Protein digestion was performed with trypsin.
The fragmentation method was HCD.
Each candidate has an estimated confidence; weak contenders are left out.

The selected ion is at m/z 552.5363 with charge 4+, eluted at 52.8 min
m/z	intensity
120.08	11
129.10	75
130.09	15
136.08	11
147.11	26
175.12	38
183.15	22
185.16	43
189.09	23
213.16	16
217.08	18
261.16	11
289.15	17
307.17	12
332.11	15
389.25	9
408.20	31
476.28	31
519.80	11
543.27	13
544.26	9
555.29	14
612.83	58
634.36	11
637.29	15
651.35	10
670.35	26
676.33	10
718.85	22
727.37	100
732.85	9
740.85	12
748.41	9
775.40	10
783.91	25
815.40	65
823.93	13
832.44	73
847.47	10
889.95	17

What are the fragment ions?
{"727.37": "y12++", "832.44": "y14++", "612.83": "y10++", "185.16": "a2", "175.12": "y1", "670.35": "y11++", "783.91": "y13++", "189.09": "int SE-CO", "718.85": "y12-NH3++", "217.08": "int SE", "889.95": "y15++", "213.16": "b2", "332.11": "int SED", "555.29": "y14+++", "823.93": "y14-NH3++", "519.80": "y8++", "775.40": "y13-NH3++", "544.26": "b5"}

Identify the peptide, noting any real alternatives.
LVSEDPINDGEWHRVTALR, probability 99%

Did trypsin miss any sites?
n = 1; after R14.

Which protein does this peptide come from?
Basement membrane-specific heparan sulfate proteoglycan core protein (HSPG2, P98160), residues 4282 to 4300.

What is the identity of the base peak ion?
It is y12++ at m/z 727.37: the last 12 residues (NDGEWHRVTALR), charge 2+.